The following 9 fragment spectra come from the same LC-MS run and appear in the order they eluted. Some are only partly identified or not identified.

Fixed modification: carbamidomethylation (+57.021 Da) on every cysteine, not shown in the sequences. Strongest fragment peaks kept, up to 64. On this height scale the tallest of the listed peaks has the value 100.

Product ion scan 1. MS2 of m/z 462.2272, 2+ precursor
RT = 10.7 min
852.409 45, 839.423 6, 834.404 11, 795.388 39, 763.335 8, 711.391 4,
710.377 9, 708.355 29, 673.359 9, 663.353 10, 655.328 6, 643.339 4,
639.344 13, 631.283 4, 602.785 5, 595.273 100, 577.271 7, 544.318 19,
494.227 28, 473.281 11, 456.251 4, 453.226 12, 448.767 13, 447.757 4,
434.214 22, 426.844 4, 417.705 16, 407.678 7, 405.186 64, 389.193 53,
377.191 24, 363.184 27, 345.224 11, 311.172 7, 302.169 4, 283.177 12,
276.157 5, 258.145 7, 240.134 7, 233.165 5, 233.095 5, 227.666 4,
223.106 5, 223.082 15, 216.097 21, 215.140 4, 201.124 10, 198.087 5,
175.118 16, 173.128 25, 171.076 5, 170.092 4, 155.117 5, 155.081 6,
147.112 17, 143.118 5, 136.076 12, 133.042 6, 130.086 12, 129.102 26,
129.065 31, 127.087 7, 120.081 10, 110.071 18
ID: AGSLTMSEK, probability 99%
Mass error: -3.4 ppm
Bond coverage: 8 of 8
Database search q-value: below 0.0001
Labelled peaks:
147.112 y1+
276.157 y2+
363.184 y3+
494.227 y4+
595.273 y5+
708.355 y6+
795.388 y7+
852.409 y8+
129.065 b2+
216.097 b3+
129.102 y1-H2O+
130.086 y1-NH3+
258.145 y2-H2O+
389.193 y7-H2O++
834.404 y8-H2O+
417.705 y8-H2O++
198.087 b3-H2O+
311.172 b4-H2O+
453.226 prec-H2O++
173.128 int SL-CO
201.124 int SL
215.140 int LT
233.095 int TM
302.169 int SLT

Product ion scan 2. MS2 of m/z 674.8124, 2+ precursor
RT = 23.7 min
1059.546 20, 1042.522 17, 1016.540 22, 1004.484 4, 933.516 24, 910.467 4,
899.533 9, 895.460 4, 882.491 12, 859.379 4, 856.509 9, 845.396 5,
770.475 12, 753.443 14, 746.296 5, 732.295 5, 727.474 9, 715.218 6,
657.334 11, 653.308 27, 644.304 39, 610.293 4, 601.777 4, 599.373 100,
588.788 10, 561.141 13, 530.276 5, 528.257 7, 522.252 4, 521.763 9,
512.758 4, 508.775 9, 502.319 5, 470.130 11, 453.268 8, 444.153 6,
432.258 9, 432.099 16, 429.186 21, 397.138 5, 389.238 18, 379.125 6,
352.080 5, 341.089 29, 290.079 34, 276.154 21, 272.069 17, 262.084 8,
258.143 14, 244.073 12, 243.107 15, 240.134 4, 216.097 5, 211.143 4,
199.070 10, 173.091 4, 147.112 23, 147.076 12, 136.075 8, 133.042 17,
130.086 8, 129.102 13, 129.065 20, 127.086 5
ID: ECCEK[Carbamyl]PLLEK, probability 90%
Mass error: -4.5 ppm
Bond coverage: 8 of 9
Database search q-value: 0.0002
Labelled peaks:
147.112 y1+
276.154 y2+
389.238 y3+
502.319 y4+
599.373 y5+
770.475 y6+
1059.546 y8+
530.276 y8++
610.293 y9++
290.079 b2+
129.102 y1-H2O+
130.086 y1-NH3+
258.143 y2-H2O+
753.443 y6-NH3+
882.491 y7-NH3+
1042.522 y8-NH3+
521.763 y8-NH3++
601.777 y9-NH3++
272.069 b2-H2O+
432.099 b3-H2O+
561.141 b4-H2O+
262.084 a2+
211.143 int PL
453.268 int PLLE
133.042 C(cam) immonium

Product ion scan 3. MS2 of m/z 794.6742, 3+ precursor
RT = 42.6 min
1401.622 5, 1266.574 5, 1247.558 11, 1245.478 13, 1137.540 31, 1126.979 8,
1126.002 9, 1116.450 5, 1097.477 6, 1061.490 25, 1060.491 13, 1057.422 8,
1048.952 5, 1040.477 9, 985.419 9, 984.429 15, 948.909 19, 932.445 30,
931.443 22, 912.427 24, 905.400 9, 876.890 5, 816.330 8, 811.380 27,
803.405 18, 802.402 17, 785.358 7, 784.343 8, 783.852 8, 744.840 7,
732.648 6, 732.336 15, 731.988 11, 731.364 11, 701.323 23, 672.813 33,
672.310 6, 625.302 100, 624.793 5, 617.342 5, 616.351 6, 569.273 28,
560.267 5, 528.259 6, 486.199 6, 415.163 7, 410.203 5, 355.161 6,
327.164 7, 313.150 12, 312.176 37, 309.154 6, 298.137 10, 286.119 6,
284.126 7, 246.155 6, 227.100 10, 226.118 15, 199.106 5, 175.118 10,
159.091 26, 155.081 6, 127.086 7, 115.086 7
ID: MGPEASGWGQDEPQTWPTDHR, probability 99%
Mass error: -5.2 ppm
Bond coverage: 15 of 20
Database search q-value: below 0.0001
Labelled peaks:
175.118 y1+
312.176 y2+
625.302 y5+
811.380 y6+
912.427 y7+
1040.477 y8+
1137.540 y9+
569.273 y9++
1266.574 y10+
783.852 y13++
876.890 y14++
905.400 y15++
948.909 y16++
984.429 y17++
1048.952 y18++
1097.477 y19++
731.988 y19+++
286.119 b3+
415.163 b4+
486.199 b5+
816.330 b8+
1245.478 b12+
560.267 y9-H2O++
624.793 y10-H2O++
127.086 int GP-CO
155.081 int GP
199.106 int PT
226.118 int PQ
227.100 int PE
298.137 int PEA
309.154 int PQT-H2O
327.164 int PQT
355.161 int EPQ
159.091 W immonium

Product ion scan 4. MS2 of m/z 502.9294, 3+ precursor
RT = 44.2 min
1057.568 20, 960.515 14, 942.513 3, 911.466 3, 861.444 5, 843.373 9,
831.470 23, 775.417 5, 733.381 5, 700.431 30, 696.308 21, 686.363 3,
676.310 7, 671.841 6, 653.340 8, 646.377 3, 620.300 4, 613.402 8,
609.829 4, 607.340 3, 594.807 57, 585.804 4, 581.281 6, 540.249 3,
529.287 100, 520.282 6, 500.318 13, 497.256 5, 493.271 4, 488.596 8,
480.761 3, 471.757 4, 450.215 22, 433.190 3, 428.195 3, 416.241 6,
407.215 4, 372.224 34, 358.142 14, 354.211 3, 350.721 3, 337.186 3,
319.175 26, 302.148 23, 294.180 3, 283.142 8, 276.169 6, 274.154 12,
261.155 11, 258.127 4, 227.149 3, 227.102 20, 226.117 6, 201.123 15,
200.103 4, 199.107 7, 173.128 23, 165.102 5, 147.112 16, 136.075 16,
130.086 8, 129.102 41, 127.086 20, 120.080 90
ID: FK[Carbamyl]MPEMSIKPQK, probability 65% / [Carbamyl]-FKMPEMSIKPQK, probability 25%
Labelled peaks under the best match:
147.112 y1+
372.224 y3+
500.318 y4+
613.402 y5+
700.431 y6+
350.721 y6++
831.470 y7+
416.241 y7++
960.515 y8+
480.761 y8++
1057.568 y9+
529.287 y9++
594.807 y10++
319.175 b2+
450.215 b3+
676.310 b5+
129.102 y1-H2O+
130.086 y1-NH3+
354.211 y3-H2O+
942.513 y8-H2O+
471.757 y8-H2O++
520.282 y9-H2O++
585.804 y10-H2O++
302.148 b2-NH3+
433.190 b3-NH3+
497.256 prec-NH3+++
173.128 int SI-CO
199.107 int PE-CO
201.123 int SI
226.117 int PQ
227.102 int PE
358.142 int MPE
120.080 F immonium

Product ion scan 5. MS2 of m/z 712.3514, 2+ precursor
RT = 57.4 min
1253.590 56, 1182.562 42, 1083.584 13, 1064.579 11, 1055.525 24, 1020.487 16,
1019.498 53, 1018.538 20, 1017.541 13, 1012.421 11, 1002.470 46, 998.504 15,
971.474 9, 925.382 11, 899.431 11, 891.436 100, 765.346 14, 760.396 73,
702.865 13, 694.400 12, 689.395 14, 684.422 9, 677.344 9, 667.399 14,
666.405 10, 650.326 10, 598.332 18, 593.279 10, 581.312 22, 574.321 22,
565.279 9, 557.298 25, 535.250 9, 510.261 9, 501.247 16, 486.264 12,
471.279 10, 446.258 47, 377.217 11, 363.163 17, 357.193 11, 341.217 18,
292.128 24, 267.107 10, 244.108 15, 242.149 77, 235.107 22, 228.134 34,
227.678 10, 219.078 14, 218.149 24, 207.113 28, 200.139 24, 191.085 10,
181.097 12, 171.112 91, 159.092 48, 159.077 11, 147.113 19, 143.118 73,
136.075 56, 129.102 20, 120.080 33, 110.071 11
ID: AVAYQMWQN[Deamidated]LAK, probability 95%
Mass error: -5.8 ppm
Bond coverage: 9 of 11
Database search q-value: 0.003
Labelled peaks:
147.113 y1+
218.149 y2+
446.258 y4+
574.321 y5+
760.396 y6+
891.436 y7+
1019.498 y8+
1182.562 y9+
1253.590 y10+
171.112 b2+
242.149 b3+
129.102 y1-H2O+
200.139 y2-H2O+
557.298 y5-NH3+
1002.470 y8-NH3+
143.118 a2+
207.113 int AY-CO
235.107 int AY
292.128 int YQ
363.163 int AYQ
136.075 Y immonium
159.092 W immonium

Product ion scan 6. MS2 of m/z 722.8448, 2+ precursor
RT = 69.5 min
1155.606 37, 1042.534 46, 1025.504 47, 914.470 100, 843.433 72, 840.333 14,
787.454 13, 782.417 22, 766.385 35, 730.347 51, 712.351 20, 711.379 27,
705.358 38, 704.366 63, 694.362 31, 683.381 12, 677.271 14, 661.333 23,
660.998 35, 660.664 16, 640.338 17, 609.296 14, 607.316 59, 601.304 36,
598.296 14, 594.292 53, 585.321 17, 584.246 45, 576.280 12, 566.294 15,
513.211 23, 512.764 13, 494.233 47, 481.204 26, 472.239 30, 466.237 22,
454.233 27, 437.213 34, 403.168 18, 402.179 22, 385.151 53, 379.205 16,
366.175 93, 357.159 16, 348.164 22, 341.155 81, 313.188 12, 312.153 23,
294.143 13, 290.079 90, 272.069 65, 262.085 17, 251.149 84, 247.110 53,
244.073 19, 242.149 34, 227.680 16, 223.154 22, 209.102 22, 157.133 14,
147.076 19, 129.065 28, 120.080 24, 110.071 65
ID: ECLQALEFLHAN, probability 99%
Mass error: -4.6 ppm
Bond coverage: 8 of 11
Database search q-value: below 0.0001
Labelled peaks:
341.155 y3+
454.233 y4+
601.304 y5+
730.347 y6+
843.433 y7+
914.470 y8+
1042.534 y9+
1155.606 y10+
290.079 b2+
403.168 b3+
437.213 y4-NH3+
357.159 y6-NH3++
1025.504 y9-NH3+
512.764 y9-H2O++
272.069 b2-H2O+
385.151 b3-H2O+
513.211 b4-H2O+
584.246 b5-H2O+
262.085 a2+
209.102 int HA
223.154 int LH-CO
242.149 int LQ
251.149 int LH
402.179 int CLQ
110.071 H immonium
120.080 F immonium

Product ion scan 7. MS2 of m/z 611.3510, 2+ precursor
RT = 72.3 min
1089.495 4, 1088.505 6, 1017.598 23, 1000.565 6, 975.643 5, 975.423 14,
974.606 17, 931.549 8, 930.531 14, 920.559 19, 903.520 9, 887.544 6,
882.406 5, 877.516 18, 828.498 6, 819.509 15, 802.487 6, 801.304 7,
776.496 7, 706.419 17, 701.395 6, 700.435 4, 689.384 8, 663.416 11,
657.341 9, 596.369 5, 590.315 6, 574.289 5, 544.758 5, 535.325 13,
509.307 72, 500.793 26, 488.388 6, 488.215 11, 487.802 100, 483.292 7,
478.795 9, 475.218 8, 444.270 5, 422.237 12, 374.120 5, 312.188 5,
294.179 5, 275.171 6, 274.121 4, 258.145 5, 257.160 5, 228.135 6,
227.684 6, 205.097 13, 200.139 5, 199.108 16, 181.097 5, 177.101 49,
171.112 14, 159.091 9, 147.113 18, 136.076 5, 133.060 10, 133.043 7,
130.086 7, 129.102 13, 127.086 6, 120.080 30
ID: GFPTIK[Carbamyl]IFQK, probability 90%
Mass error: -3.5 ppm
Bond coverage: 8 of 9
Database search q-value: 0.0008
Labelled peaks:
147.113 y1+
275.171 y2+
422.237 y3+
535.325 y4+
706.419 y5+
819.509 y6+
920.559 y7+
1017.598 y8+
509.307 y8++
205.097 b2+
129.102 y1-H2O+
130.086 y1-NH3+
257.160 y2-H2O+
258.145 y2-NH3+
802.487 y6-NH3+
903.520 y7-NH3+
1000.565 y8-NH3+
500.793 y8-NH3++
177.101 a2+
171.112 int PT-CO
181.097 int PT-H2O
199.108 int PT
294.179 int PTI-H2O
312.188 int PTI
483.292 int PTIK[Carbamyl]
120.080 F immonium

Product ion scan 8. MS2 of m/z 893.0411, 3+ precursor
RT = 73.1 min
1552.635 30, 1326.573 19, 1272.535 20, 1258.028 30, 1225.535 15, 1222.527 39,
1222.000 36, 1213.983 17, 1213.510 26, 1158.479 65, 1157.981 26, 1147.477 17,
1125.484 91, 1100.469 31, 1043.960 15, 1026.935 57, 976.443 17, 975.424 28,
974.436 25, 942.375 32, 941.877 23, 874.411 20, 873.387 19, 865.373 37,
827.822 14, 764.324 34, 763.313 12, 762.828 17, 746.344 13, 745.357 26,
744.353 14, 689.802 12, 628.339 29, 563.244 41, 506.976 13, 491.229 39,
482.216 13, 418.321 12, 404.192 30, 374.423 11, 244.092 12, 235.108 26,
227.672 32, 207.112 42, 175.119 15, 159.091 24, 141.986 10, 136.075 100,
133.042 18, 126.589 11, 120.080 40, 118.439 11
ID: YAQDFGLVEEACFPYTGTDSPCK and a sodium ion in place of a proton (+21.982 Da), position not fixed by the fragments, probability 90%
Labelled peaks:
404.192 y3+
491.229 y4+
764.324 y7+
865.373 y8+
1125.484 y10+
563.244 y10++
1272.535 y11+
827.822 y14++
941.877 y16++
1026.935 y18++
1100.469 y19++
1157.981 y20++
1222.000 y21++
235.108 b2+
1552.635 b13+
1213.510 y21-NH3++
207.112 a2+
244.092 int QD
120.080 F immonium
133.042 C(cam) immonium
136.075 Y immonium
942.375 y16++ iso1
1158.479 y20++ iso1

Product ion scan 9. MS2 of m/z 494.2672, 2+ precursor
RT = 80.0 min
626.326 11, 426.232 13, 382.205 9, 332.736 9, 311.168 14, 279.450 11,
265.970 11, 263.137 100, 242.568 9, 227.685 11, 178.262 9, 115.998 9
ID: APAAAPFVPF, probability 85%
Mass error: -2.7 ppm
Bond coverage: 4 of 9
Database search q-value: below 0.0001
Labelled peaks:
263.137 y2+
311.168 b4+
382.205 b5+
626.326 b7+

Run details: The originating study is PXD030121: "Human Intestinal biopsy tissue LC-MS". Derived from Homo sapiens. Conditions of this sample: material: colon biopsy tissue; clinical group: severe ulcerative colitis; treatment: none (no infliximab history). Protease used: trypsin. Mass spectrometer Orbitrap Exploris 480, fragmentation HCD.